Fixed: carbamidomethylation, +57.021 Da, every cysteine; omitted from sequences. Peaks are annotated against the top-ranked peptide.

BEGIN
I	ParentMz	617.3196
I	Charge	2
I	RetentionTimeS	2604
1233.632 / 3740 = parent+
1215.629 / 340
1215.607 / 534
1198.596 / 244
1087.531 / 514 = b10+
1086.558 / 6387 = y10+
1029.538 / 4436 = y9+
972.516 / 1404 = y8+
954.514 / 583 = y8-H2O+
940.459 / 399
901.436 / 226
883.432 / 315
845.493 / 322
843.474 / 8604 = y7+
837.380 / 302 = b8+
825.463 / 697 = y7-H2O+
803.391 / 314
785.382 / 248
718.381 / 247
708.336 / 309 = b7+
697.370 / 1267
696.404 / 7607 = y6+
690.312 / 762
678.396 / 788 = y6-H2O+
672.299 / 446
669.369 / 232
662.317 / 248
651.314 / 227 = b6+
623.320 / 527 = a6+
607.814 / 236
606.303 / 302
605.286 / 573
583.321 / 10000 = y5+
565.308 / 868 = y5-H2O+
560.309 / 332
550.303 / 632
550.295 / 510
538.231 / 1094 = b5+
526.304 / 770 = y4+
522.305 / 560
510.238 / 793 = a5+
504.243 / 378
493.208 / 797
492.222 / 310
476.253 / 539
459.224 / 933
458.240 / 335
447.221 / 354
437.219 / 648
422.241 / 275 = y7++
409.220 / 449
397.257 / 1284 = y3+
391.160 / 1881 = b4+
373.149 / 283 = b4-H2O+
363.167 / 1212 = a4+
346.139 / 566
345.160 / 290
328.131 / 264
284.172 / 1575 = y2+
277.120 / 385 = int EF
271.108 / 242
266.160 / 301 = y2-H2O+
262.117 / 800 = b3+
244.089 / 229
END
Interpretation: FGGEFLGEIHK, probability 0.99
Formula: C58H84N14O16
Calculated monoisotopic mass: 1232.6190 Da
Mass error: +4.6 ppm
Share of listed intensity explained: 79%
Bonds covered: 10 of 10
Taxon: Chryseobacterium nematophagum
Specificity: one end was not made by the enzyme

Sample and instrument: Organism(s): Chryseobacterium nematophagum. The sample: material: culture supernatant (secreted proteins); time: overnight culture; extract: TCA precipitation. Proteins were subjected to digestion with trypsin. MS instrument: timsTOF HT.